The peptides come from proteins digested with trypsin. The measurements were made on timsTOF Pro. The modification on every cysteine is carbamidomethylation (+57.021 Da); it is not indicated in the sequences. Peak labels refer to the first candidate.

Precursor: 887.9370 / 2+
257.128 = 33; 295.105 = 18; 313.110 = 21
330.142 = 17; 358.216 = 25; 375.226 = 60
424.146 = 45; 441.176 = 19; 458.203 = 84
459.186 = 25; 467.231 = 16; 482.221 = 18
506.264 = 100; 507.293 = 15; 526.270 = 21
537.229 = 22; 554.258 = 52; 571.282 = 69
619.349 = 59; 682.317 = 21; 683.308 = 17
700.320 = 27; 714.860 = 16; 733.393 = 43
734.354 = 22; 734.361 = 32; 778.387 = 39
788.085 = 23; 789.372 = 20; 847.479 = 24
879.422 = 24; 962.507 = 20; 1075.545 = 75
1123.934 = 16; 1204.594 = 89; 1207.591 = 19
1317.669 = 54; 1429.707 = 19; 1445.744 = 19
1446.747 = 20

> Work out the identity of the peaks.
313.110  b3-NH3
330.142  b3
375.226  y3
441.176  b4-NH3
458.203  b4
506.264  y4
554.258  b5-NH3
571.282  b5
619.349  y5
682.317  b6-H2O
683.308  b6-NH3
700.320  b6
714.860  y12-NH3 2+
733.393  y6
778.387  y13-H2O 2+
879.422  prec-NH3 2+
1075.545  y9
1204.594  y10
1317.669  y11
1445.744  y12
1446.747  y12 M+1

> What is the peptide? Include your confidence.
  SNQQLENDLNIMDIK	0.99

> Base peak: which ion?
It is y4 at m/z 506.264: the last 4 residues (MDIK), charge 1+.

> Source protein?
IQ motif containing GTPase activating protein 1 (IQGAP1, A0AC11C1R8), residues 902 to 916.